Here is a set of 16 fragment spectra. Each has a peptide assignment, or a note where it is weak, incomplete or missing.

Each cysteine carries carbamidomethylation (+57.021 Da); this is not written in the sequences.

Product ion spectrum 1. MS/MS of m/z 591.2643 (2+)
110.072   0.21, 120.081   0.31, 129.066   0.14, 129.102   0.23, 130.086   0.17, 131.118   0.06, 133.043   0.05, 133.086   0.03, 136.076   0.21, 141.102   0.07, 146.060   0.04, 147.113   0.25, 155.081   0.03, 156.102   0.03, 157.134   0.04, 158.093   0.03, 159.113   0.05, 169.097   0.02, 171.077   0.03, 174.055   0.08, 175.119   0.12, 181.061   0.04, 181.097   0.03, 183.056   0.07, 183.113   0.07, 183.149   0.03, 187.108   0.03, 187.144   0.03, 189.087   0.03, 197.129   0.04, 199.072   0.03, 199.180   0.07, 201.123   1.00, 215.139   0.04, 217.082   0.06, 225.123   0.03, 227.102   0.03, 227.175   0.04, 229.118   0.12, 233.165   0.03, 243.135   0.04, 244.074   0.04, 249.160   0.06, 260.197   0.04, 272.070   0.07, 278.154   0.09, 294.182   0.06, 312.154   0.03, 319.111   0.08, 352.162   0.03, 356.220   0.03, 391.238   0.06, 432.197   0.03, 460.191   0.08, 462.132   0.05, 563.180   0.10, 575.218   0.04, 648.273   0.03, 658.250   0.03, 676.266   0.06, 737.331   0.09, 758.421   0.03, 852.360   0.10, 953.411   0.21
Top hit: no reliable match

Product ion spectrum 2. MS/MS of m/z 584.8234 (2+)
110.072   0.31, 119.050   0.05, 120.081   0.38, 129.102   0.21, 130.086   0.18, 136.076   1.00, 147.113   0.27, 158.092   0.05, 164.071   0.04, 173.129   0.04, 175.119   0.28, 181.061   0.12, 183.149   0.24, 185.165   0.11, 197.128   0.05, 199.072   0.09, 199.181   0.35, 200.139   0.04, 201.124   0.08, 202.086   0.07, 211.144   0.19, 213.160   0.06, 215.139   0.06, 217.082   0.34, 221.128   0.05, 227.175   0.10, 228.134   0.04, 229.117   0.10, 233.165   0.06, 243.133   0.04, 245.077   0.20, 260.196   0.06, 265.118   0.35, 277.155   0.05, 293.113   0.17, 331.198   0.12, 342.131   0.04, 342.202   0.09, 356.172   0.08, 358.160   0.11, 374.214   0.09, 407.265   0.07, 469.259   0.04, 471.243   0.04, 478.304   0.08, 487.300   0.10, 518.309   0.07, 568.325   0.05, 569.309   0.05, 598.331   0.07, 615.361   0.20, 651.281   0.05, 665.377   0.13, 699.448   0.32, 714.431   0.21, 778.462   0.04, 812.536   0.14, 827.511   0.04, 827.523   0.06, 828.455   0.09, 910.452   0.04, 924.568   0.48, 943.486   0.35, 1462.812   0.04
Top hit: DEPLVHAFLK, high
Residues the ladder does not order: D1-E2
What each peak is: 924.57 y8, 120.08 Imm-F, 217.08 a2, 110.07 Imm-H, 147.11 y1, 714.43 y6, 129.10 y1-H2O, 245.08 b2, 615.36 y5, 130.09 y1-NH3, 665.38 internal PLVHAF, 356.17 internal HAF, 478.30 y4, 598.33 y5-NH3, 518.31 y9-H2O++, 407.27 y3, 260.20 y2, 469.26 internal HAFL, 342.13 b3, 827.51 y7

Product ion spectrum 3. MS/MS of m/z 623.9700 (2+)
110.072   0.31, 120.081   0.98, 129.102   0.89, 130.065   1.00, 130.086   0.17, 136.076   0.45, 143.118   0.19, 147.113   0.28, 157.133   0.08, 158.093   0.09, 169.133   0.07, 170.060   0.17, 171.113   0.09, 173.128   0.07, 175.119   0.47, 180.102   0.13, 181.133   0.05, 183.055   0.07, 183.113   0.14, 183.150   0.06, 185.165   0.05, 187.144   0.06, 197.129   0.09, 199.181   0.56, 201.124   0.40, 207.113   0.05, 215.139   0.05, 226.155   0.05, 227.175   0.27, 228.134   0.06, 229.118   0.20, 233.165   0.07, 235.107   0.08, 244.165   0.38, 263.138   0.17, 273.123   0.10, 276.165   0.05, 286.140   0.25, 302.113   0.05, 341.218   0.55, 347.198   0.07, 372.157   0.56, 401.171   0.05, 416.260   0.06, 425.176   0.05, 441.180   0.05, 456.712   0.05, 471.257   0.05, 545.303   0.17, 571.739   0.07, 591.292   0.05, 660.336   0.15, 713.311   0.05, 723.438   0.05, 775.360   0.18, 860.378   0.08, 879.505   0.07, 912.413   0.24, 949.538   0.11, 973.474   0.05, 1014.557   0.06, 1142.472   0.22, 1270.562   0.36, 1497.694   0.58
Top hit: unknown

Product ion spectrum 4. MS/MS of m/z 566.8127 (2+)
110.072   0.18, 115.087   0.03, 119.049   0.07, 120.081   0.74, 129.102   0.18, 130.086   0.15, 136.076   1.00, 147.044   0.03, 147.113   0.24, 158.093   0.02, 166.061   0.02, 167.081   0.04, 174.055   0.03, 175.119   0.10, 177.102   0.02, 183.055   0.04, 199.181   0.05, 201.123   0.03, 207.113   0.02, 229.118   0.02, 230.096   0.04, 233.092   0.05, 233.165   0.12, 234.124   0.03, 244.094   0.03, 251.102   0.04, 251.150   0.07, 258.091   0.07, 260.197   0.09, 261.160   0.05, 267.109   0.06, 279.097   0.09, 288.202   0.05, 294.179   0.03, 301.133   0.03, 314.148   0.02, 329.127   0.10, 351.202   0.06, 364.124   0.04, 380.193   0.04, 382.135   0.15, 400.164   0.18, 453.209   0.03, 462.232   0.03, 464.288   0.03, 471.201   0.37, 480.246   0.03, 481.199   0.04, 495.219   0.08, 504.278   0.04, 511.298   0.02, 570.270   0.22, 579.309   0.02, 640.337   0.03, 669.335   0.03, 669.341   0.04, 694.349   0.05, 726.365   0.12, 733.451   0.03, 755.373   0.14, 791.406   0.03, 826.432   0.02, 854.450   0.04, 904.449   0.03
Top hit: no peptide assigned

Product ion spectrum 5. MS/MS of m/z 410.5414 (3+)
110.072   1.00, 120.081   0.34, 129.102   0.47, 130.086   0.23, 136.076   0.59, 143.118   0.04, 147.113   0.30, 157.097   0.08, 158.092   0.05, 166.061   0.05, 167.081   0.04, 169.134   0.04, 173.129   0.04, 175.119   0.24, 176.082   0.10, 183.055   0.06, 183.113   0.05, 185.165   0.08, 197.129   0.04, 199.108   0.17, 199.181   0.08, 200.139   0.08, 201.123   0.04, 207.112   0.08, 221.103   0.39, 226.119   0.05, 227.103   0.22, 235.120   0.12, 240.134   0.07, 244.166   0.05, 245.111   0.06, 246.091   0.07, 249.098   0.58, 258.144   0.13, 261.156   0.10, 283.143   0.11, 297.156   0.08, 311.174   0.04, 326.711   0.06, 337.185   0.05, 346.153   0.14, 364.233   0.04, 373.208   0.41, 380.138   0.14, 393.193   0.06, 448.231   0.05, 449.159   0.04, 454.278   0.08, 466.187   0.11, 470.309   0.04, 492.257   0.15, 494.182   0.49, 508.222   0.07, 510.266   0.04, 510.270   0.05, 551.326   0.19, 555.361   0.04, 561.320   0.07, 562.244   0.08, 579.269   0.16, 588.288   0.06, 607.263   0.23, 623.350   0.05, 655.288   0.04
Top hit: (pyro)-QHMNILHPEK, high
Residues the ladder does not order: Q1-H2, P8-E9
What each peak is: 110.07 Imm-H, 249.10 b2, 494.18 b4, 129.10 y1-H2O, 373.21 y3, 221.10 a2, 147.11 y1, 607.26 b5, 130.09 y1-NH3, 227.10 internal PE, 199.11 internal PE-CO, 579.27 a5, 492.26 y4-H2O, 380.14 b3, 258.14 y2-H2O, 235.12 internal HP, 466.19 a4, 246.09 internal MN, 623.35 y5, 510.27 y4, 364.23 internal ILH

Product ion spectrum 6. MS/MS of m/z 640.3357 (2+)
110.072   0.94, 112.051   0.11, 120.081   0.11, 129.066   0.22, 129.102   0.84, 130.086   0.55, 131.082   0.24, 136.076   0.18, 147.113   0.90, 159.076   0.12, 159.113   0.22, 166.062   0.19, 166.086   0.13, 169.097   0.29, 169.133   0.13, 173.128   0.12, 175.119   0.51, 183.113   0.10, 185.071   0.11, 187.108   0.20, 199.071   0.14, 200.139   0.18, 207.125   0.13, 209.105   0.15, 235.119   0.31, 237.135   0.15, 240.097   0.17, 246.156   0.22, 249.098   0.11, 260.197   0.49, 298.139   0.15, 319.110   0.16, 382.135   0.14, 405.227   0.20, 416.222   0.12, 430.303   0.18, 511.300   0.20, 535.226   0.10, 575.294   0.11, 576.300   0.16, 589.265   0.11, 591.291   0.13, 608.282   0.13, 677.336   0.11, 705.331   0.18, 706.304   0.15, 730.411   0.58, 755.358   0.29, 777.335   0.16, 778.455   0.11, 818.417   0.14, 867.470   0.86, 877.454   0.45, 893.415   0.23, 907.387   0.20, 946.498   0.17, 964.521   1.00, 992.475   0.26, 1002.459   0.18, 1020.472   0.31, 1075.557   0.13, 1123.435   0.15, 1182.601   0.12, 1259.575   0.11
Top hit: VSEPHGQDGILK, high
Residues the ladder does not order: V1-S2, G6-D8
What each peak is: 964.52 y9, 110.07 Imm-H, 147.11 y1, 867.47 y8, 129.10 y1-H2O, 730.41 y7, 130.09 y1-NH3, 260.20 y2, 1020.47 b10, 235.12 internal PH, 169.10 b2-H2O, 992.48 a10, 159.11 a2, 907.39 b9, 187.11 b2, 430.30 y4, 1002.46 b10-H2O, 298.14 b3-H2O, 207.13 internal PH-CO, 1075.56 y10-H2O, 535.23 internal PHGQD

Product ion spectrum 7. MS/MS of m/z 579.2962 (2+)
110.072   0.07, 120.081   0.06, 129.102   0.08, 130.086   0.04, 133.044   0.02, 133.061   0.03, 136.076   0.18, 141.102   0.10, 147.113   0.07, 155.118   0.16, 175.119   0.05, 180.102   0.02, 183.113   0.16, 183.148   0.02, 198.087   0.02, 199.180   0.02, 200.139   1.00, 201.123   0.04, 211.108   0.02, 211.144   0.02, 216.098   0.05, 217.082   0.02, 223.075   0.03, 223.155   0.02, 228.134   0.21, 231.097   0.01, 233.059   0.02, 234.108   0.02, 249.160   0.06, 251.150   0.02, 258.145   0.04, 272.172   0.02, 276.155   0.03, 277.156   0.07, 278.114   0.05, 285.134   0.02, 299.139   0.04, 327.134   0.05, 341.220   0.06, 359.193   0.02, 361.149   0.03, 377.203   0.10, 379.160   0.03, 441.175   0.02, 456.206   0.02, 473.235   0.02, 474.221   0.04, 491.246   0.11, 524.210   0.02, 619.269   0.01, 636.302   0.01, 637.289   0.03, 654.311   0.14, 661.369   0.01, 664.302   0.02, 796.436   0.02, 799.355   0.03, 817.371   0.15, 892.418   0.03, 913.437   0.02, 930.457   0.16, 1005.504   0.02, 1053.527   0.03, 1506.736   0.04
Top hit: unknown

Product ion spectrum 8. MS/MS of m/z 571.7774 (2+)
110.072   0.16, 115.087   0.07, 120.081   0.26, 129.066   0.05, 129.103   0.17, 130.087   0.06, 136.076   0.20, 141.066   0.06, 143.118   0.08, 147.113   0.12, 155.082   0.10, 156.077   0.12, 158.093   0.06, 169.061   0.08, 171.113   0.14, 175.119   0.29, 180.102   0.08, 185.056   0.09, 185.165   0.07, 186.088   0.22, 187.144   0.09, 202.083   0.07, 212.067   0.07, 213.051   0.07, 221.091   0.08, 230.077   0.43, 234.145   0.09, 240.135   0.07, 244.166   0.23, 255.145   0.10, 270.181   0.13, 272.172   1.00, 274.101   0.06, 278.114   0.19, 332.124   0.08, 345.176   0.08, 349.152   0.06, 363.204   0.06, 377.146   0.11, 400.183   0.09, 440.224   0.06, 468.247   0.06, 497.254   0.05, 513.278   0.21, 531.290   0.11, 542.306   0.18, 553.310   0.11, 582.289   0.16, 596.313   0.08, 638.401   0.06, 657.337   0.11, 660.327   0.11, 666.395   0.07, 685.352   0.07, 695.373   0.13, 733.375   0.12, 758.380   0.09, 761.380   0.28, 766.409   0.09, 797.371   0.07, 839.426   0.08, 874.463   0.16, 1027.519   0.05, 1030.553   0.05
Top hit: unassigned

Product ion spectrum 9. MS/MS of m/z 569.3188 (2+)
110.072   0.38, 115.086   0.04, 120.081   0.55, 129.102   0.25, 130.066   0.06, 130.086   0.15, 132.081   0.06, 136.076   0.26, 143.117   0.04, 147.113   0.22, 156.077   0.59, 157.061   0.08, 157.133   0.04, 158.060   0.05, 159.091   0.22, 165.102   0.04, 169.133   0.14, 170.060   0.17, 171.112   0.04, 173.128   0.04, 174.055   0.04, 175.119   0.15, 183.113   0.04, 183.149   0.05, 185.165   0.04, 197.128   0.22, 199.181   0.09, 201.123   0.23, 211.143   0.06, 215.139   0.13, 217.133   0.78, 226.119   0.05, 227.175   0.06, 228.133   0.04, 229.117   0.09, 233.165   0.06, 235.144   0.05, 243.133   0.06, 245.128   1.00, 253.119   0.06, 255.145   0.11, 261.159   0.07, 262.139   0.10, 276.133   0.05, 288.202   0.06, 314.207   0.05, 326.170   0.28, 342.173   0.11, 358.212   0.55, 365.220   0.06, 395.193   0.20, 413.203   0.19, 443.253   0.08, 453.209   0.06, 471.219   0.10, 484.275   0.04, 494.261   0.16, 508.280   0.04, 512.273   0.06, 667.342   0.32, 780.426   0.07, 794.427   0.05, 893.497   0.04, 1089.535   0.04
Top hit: no confident match

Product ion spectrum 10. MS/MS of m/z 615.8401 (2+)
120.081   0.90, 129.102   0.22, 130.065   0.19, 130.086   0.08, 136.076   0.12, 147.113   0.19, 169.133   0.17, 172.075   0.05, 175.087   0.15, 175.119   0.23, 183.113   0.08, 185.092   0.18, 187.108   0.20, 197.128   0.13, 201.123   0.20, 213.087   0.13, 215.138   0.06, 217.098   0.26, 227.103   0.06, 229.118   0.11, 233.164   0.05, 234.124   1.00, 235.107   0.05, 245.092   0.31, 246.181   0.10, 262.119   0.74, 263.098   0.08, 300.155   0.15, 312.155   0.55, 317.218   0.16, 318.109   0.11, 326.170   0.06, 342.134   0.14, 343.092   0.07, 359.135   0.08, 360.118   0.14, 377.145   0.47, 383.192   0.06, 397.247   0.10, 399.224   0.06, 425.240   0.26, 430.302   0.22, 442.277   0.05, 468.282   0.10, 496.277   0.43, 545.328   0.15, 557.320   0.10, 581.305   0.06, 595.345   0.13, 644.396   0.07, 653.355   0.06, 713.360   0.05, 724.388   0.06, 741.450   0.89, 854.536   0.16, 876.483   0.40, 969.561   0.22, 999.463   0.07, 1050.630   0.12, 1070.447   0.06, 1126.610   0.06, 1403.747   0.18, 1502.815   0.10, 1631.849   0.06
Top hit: no reliable match

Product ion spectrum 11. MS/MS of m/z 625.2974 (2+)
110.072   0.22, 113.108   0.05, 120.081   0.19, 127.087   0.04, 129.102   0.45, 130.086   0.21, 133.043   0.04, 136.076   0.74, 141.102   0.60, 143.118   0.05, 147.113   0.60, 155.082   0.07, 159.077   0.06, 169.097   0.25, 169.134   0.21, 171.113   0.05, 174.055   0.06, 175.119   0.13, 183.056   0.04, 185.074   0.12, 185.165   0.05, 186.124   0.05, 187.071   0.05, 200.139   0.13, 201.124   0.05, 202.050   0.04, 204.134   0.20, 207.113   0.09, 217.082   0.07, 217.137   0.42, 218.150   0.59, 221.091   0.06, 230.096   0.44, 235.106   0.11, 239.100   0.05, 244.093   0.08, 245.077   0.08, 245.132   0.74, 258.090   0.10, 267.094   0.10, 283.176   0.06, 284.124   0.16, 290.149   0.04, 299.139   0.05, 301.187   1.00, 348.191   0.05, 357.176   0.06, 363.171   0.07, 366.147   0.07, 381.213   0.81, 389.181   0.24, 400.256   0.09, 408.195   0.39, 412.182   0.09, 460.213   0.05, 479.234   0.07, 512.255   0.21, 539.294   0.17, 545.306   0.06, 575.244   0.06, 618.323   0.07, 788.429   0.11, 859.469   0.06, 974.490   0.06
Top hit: no peptide assigned

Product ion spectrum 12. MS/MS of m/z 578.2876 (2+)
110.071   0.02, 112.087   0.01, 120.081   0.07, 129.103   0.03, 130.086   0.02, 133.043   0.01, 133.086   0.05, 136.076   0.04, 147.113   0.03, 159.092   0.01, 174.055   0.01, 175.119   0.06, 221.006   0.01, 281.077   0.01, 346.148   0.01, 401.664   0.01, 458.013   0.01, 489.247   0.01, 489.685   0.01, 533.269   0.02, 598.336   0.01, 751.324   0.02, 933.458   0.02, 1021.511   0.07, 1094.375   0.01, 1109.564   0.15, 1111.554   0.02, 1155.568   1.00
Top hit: no confident match

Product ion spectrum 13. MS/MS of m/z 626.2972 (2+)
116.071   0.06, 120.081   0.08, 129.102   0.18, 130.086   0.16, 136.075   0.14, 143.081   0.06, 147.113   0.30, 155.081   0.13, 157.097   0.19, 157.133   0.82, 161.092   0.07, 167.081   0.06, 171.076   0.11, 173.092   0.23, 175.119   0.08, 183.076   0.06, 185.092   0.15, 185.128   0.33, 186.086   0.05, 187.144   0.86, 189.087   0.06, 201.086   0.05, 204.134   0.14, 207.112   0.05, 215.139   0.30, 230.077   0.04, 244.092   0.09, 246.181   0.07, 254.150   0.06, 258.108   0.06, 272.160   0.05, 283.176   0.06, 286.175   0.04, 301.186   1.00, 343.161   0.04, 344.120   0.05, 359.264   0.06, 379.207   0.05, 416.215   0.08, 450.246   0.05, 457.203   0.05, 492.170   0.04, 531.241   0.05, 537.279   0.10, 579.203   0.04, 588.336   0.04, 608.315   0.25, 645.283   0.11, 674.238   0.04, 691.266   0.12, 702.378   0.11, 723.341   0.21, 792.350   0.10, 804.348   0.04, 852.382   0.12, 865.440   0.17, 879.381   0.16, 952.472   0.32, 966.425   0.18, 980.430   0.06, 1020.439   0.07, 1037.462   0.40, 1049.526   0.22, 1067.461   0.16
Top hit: ALSTSFNDDPGK, high
Residues the ladder does not order: A1-L2
What each peak is: 301.19 y3, 157.13 a2, 185.13 b2, 147.11 y1, 129.10 y1-H2O, 130.09 y1-NH3, 879.38 y8, 1067.46 y10, 204.13 y2, 645.28 y6, 792.35 y7, 120.08 Imm-F, 416.22 y4, 980.43 y9, 254.15 b3-H2O, 283.18 y3-H2O, 531.24 y5, 272.16 b3, 492.17 internal FNDD

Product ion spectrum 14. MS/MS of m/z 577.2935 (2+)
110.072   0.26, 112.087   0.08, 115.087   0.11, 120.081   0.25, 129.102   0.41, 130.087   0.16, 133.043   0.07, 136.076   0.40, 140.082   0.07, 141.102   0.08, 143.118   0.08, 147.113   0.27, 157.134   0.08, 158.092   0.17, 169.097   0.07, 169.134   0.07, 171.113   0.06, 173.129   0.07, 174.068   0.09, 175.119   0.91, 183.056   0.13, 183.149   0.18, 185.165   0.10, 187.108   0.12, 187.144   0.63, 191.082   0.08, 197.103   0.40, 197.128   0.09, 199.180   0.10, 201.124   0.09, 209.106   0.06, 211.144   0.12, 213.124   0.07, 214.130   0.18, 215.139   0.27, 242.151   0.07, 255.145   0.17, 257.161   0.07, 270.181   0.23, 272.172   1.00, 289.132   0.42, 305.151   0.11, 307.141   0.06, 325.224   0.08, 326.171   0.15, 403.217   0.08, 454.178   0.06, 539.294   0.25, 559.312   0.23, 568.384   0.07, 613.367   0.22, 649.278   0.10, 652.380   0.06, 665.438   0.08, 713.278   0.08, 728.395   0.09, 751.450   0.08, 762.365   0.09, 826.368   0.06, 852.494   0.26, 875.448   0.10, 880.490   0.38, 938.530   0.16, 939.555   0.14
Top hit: TILLCVM(ox)CK, fairly high
Residues the ladder does not order: T1-I2, C5-V6
What each peak is: 187.14 a2, 289.13 y2-H2O, 129.10 y1-H2O, 215.14 b2, 147.11 y1, 130.09 y1-NH3, 649.28 y5-CH4SO, 875.45 y7-CH4SO, 197.13 b2-H2O, 762.37 y6-CH4SO, 713.28 y5, 133.04 Imm-C(cam), 307.14 y2, 826.37 y6, 454.18 y3

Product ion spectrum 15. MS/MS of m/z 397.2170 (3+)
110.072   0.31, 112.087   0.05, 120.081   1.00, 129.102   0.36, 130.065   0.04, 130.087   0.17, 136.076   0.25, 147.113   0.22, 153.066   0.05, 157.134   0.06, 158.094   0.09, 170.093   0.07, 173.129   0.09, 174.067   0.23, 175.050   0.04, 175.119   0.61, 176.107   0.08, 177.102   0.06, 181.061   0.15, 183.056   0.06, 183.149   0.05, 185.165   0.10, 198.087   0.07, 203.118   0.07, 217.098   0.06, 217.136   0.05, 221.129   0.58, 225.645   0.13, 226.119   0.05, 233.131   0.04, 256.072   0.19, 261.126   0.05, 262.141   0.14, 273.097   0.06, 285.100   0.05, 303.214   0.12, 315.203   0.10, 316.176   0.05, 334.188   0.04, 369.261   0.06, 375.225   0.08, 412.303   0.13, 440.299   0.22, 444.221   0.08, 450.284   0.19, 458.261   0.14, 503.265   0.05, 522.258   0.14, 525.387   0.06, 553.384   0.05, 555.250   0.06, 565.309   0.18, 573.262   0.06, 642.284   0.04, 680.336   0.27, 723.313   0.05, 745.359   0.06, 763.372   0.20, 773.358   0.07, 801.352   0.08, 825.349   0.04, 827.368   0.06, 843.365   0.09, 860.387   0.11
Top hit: RVLALEAM(ox)DR, low
What each peak is: 120.08 b2-NH3++, 175.12 y1, 440.30 b4, 412.30 a4, 158.09 y1-NH3, 444.22 y4-CH4SO, 525.39 a5, 573.26 y5-CH4SO, 369.26 b3, 553.38 b5, 112.09 Imm-R-NH3

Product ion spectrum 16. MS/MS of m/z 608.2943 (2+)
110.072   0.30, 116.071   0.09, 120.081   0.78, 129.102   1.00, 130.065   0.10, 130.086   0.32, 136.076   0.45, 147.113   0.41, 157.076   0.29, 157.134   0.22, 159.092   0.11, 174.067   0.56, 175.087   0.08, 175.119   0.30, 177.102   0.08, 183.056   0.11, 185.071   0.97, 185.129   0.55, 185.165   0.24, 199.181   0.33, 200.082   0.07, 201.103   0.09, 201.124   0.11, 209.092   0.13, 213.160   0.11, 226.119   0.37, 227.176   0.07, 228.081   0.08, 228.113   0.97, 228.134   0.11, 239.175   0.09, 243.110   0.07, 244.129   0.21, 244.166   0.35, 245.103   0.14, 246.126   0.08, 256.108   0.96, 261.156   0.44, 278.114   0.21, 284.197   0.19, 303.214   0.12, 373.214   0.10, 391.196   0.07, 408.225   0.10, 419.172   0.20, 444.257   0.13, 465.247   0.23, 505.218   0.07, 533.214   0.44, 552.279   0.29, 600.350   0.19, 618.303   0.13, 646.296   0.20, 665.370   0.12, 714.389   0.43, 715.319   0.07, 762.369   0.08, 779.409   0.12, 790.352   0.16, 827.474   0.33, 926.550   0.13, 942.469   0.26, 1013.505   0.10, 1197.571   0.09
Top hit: none found

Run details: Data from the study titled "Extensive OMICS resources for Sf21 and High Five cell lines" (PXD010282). The study covers Spodoptera frugiperda and Trichoplusia ni. Proteolytic enzyme: trypsin. Charge deconvolution was applied to those fragments whose charge was readable.